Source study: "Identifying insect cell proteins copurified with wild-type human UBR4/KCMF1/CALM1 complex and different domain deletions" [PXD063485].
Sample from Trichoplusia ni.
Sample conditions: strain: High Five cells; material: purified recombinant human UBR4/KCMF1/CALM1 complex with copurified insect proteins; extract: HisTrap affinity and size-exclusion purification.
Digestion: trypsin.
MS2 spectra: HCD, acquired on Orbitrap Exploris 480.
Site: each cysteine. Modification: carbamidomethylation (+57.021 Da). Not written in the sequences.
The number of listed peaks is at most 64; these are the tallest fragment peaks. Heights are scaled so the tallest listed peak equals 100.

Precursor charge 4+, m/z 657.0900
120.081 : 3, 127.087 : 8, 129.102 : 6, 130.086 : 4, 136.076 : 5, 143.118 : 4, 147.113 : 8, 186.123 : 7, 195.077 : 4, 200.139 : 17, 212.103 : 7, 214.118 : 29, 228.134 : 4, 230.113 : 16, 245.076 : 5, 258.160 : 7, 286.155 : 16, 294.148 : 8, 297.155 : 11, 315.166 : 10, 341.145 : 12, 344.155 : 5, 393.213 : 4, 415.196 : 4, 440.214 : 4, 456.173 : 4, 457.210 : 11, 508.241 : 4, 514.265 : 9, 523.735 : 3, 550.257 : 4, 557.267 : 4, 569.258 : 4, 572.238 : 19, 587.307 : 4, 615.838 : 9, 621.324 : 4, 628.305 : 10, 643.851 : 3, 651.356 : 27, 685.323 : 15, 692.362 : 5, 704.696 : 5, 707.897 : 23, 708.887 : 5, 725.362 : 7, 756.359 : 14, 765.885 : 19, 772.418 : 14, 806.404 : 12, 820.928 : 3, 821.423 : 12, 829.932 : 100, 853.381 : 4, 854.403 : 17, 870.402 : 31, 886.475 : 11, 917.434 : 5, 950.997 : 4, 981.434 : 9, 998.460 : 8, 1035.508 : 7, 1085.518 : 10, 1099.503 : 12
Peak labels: [(147.11, "y1 +K"), (615.84, "y10^2"), (651.36, "y11^2 +A"), (707.90, "y12^2 +I"), (772.42, "y13^2 +E"), (829.93, "y14^2 +N[+0.9840]"), (886.48, "y15^2 +I"), (951.00, "y16^2 +E"), (704.70, "y18^3 +PN"), (286.16, "b2 +VW"), (514.27, "b4 +LD"), (725.36, "b6 +PN"), (854.40, "b7 +E"), (129.10, "y1-H2O"), (130.09, "y1-NH3"), (200.14, "y3-NH3^2"), (820.93, "y14-H2O^2"), (821.42, "y14-NH3^2"), (258.16, "a2"), (212.10, "int(PN)"), (228.13, "int(NI)"), (245.08, "int(N[+0.9840]E)"), (341.15, "int(PNE)"), (415.20, "int(WLD)"), (440.21, "int(LDPN)"), (456.17, "int(DPNE)"), (569.26, "int(PNEIN[+0.9840])")]
Putative peptide: VWLDPNEIN[+0.9840]EIANTNSRQNIRK
Chance of being right: 0.90
Competing matches: -
PTMs: deamidation on N9 | Monoisotopic mass: 2624.3307 Da | Share of listed intensity explained: 50% | Protein's organism: Trichoplusia ni | Observed mass: 2624.331 Da | Stretches of unproven order: V1-W2, L3-D4, P5-N6, N13-R21